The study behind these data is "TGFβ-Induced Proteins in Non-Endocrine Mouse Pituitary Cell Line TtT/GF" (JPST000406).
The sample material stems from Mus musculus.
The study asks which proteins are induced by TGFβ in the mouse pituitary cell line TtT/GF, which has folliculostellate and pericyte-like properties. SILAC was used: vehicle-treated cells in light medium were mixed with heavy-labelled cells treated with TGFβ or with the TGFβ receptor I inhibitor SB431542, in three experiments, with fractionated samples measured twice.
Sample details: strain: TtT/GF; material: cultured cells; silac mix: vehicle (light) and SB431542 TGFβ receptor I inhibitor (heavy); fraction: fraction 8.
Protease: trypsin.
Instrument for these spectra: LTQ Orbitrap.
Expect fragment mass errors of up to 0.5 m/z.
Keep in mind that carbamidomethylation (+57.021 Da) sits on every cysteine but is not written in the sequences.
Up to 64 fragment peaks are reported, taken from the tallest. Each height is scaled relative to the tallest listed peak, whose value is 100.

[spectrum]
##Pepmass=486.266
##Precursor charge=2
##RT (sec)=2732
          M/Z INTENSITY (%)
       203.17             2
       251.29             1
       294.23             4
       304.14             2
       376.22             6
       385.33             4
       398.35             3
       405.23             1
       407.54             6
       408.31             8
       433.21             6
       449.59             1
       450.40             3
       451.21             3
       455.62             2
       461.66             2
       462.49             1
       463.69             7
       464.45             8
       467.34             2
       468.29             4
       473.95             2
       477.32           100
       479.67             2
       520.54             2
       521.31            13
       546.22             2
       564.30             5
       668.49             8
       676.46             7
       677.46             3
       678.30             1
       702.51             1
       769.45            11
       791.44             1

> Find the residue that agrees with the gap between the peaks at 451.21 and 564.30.
Delta = 113.09; match: leucine or isoleucine (L/I) (residue mass 113.08).

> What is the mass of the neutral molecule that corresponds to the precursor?
970.517 Da, i.e. (m/z − 1.00728) × 2.

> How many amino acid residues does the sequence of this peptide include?
Number of residues: 8.

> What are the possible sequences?
1. SDTFINLR[+6.0201] | confident, 99%

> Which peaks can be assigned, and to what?
y2 294.23
b3 304.14
y6-18^2 376.22
y6^2 385.33
y3 408.31
b4-18 433.21
b4 451.21
p-18^2 477.32
y4 521.31
b5 564.30
y5 668.49
y6 769.45
b7 791.44

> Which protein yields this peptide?
Calpain-2 catalytic subunit (Capn2, O08529), residues 462 to 469 (other genes whose proteins hold it: 1).

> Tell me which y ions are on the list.
y2, y3, y4, y5 and y6.

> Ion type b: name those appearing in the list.
b3, b4, b5 and b7.

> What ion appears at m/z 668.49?
The ion y5 accounts for m/z 668.49: the last 5 residues (FINLR), charge 1+.